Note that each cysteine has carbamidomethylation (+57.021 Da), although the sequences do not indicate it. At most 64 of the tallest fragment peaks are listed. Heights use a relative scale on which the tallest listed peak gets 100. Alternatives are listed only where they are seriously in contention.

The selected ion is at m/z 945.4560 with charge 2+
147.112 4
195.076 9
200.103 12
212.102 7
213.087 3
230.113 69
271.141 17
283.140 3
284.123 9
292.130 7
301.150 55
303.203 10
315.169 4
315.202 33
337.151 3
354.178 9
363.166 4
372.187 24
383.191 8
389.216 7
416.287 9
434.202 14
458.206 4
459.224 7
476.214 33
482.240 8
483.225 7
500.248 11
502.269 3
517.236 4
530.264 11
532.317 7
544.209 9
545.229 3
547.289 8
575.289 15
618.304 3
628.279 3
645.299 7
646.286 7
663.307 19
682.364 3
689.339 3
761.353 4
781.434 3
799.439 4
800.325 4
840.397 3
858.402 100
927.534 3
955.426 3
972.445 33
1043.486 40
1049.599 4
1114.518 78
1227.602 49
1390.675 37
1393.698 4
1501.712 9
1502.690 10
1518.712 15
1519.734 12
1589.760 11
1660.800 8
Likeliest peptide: no reliable match
Observed mass: 1888.897 Da

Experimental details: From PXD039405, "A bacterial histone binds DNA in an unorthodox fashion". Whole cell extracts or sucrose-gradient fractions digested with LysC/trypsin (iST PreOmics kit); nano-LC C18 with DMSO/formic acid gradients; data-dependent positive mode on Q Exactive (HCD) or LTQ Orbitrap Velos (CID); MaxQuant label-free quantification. The protein sample was treated with trypsin for digestion. The technique used to fragment the peptides was HCD.